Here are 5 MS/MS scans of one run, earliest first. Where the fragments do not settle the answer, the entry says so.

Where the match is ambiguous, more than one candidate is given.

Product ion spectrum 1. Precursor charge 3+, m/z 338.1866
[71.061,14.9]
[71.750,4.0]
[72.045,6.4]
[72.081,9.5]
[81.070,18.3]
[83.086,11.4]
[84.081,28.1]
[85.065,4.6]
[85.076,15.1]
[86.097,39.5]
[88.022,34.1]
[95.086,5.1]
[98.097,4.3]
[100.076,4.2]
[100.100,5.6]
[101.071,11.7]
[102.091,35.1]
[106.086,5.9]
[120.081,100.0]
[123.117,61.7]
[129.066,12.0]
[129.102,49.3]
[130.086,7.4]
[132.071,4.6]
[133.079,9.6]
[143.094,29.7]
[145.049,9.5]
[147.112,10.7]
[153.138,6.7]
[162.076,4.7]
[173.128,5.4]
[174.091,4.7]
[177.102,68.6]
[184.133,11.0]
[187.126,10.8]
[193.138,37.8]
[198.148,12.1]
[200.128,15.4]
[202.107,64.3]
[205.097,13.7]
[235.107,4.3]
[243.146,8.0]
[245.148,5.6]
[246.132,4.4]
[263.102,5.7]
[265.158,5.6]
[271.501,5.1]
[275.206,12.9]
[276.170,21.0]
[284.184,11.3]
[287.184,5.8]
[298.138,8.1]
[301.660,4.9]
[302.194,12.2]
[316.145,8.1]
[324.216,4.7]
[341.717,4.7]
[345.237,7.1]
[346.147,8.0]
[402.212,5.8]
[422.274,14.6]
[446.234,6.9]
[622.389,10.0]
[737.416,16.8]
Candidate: AGFDSIFKK (firm)
What each peak is: y1 147.11 | y2 275.21 | y3 422.27 | y5 622.39 | y6 737.42 | b2 129.07 | y1-H2O 129.10 | y1-NH3 130.09 | a2 101.07 | int DSI-H2O 298.14 | int DSI 316.15 | Imm-K-NH3 84.08 | Imm-L/I 86.10 | Imm-F 120.08

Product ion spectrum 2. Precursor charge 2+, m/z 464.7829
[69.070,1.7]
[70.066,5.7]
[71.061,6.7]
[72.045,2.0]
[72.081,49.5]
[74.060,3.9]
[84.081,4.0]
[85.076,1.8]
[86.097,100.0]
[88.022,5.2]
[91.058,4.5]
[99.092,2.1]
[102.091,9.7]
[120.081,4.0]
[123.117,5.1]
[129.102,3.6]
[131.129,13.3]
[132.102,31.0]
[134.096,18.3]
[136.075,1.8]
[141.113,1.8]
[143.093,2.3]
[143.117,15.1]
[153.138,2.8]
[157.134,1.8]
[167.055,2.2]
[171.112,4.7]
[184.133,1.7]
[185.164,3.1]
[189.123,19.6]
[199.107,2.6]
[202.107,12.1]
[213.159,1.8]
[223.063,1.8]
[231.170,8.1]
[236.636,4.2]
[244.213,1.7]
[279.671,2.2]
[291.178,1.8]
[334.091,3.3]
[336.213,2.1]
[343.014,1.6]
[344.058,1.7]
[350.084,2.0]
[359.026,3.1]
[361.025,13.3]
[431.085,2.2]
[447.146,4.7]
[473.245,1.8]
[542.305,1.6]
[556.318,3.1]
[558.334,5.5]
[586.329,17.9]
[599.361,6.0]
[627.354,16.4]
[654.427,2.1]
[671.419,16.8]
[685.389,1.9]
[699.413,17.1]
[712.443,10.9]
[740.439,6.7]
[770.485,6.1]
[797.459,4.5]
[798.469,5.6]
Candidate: ARNLTALGL (firm)
What each peak is: y1 132.10 | y2 189.12 | b5 556.32 | b6 627.35 | b7 740.44 | b8 797.46 | y2-H2O 171.11 | a6 599.36 | a7 712.44 | Imm-T 74.06 | Imm-L/I 86.10

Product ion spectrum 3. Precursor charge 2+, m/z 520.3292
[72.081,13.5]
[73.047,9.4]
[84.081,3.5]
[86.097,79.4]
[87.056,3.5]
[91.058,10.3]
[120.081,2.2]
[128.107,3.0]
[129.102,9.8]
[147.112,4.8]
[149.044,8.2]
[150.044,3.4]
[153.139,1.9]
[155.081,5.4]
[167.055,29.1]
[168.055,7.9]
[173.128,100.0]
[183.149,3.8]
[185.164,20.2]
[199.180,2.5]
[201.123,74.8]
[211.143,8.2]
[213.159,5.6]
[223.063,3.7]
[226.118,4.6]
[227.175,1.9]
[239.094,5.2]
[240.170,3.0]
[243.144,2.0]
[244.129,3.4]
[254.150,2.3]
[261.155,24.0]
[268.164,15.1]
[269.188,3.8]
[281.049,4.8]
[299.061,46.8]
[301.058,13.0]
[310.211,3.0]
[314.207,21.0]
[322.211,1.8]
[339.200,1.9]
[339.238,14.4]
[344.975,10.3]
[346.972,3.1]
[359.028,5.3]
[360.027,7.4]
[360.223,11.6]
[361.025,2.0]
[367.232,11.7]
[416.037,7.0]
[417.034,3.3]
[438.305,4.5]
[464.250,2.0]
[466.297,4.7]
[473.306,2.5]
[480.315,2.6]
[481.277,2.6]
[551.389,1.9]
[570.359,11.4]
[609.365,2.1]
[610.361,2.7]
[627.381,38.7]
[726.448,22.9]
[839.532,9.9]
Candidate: SLLVGPLVNK (firm)
What each peak is: y1 147.11 | y2 261.16 | y3 360.22 | y4 473.31 | y5 570.36 | y6 627.38 | y7 726.45 | y8 839.53 | b2 201.12 | b3 314.21 | y1-H2O 129.10 | y2-H2O 243.14 | y2-NH3 244.13 | a2 173.13 | int GP 155.08 | int PL-CO 183.15 | int LV-CO 185.16 | int LL-CO 199.18 | int PL 211.14 | int LV 213.16 | int LL 227.18 | int VGP 254.15 | int GPL 268.16 | int PLV 310.21 | int LVGP 367.23 | Imm-V 72.08 | Imm-K-NH3 84.08 | Imm-L/I 86.10 | Imm-N 87.06

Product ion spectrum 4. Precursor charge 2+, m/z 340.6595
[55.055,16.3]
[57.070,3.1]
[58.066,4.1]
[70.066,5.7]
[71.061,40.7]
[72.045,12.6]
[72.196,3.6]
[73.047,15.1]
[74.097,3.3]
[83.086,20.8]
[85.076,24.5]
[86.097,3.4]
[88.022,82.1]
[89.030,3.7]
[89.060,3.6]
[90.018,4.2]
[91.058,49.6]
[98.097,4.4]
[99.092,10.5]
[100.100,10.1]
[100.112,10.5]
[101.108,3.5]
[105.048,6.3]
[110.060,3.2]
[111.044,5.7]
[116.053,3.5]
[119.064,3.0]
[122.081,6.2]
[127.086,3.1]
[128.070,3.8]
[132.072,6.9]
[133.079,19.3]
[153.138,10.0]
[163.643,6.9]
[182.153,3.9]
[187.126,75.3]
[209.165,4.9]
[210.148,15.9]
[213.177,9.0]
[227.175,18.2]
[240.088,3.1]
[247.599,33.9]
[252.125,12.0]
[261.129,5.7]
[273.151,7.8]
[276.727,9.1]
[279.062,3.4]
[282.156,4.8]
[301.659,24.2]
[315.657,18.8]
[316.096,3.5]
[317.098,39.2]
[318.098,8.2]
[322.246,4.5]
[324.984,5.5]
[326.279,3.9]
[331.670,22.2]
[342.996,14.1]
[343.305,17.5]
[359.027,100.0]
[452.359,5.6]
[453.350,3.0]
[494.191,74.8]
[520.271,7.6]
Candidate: not identified

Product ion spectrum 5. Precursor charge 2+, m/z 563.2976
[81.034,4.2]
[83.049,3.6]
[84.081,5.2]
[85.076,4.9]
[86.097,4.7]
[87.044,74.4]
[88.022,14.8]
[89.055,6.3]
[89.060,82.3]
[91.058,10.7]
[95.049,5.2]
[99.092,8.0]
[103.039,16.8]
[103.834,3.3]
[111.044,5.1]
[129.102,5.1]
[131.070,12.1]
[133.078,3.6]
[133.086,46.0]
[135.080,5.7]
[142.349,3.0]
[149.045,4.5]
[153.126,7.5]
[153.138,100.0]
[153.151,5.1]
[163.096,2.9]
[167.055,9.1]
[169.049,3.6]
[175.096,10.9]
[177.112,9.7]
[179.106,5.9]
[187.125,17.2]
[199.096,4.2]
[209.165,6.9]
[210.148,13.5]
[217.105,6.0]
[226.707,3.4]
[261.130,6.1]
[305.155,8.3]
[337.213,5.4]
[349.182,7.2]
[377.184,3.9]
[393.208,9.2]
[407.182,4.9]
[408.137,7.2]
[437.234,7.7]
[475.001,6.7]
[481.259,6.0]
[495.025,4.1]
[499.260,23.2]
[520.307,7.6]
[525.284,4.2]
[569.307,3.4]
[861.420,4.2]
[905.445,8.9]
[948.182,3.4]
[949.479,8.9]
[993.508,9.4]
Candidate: no peptide assigned

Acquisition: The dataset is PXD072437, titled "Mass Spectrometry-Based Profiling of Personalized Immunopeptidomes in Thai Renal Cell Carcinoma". Sample: Homo sapiens. Immunopeptidomes of renal cell carcinoma tumours from 13 patients were profiled to find tumour-specific HLA class I ligands and neoantigens. Patient exome sequencing gave personalised protein databases. Peptides were identified by database search and de novo sequencing, and each tumour's peptides were fractionated and run as a fraction series. Tissue pulverised and lysed; HLA class I complexes immunopurified with W6/32 antibody on Protein G; peptides eluted in 10% acetic acid; offline RP-HPLC into 11 pooled fractions; nano LC-MS/MS on Q Exactive, label-free. The sample: material: kidney tumour tissue; clinical group: renal cell carcinoma; extract: HLA class I immunopeptides (W6/32 immunoprecipitation); fraction: 4. The spectra come from peptides that were not subjected to protease digestion. The mass spectrometer used for acquisition was Q Exactive HF.